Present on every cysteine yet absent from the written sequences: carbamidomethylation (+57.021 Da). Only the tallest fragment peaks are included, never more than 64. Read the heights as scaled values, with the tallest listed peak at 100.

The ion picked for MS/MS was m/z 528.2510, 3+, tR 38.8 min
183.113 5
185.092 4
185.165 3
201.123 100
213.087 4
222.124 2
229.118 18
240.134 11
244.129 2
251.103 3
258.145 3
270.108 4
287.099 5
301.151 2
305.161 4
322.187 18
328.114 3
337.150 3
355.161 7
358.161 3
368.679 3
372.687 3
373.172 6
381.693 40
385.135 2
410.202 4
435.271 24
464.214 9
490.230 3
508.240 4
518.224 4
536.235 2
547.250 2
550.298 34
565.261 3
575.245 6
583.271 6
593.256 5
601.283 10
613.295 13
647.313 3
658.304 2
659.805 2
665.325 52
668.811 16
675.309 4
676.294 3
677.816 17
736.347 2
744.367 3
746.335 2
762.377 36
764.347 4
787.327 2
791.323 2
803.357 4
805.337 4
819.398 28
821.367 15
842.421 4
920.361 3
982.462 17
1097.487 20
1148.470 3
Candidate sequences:
- DLEKDYGPDDIFR (0.99)
PTMs: none
Formula: C70H103N17O25
Monoisotopic mass: 1581.7311 Da
Precursor error: +0.0 ppm
Explained intensity: 87%
Backbone bonds with an ion: 10 of 12
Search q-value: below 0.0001
Protein: Glucosidase 2 subunit beta (CTHT_0046400, G0S9M2)
Protein positions: 420-432
Precursor neutral mass: 1581.731 Da
Fragment matches:
- 201.123: a2
- 665.325: y5
- 381.693: y6(2+)
- 762.377: y6
- 550.298: y4
- 819.398: y7
- 435.271: y3
- 1097.487: y9
- 322.187: y2
- 229.118: b2
- 677.816: y11(2+)
- 982.462: y8
- 668.811: y11-H2O(2+)
- 821.367: b7
- 613.295: y10(2+)
- 240.134: int(EK-H2O)
- 601.283: b5
- 464.214: int(KDYG)
- 355.161: int(EKD-H2O)
- 373.172: int(EKD)
- 583.271: b5-H2O
- 213.087: int(PD)
- 764.347: b6
- 410.202: y7(2+)
- 305.161: y2-NH3
- 185.092: int(PD-CO)
- 803.357: b7-H2O
- 270.108: int(GPD)
- 744.367: y6-H2O
- 372.687: y6-H2O(2+)
- 258.145: int(EK)
- 647.313: y5-H2O
- 358.161: b3
- 328.114: int(PDD)
- 1148.470: b10
- 244.129: int(KD)
- 536.235: int(EKDY)
- 746.335: b6-H2O
- 736.347: a6
- 385.135: int(GPDD)

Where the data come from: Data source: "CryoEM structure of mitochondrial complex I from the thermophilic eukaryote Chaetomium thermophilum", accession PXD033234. The sample is from Thermochaetoides thermophila. Conditions of this sample: material: purified mitochondrial complex I. The peptides result from digestion with trypsin. Which instrument and fragmentation? Orbitrap Fusion Lumos and HCD.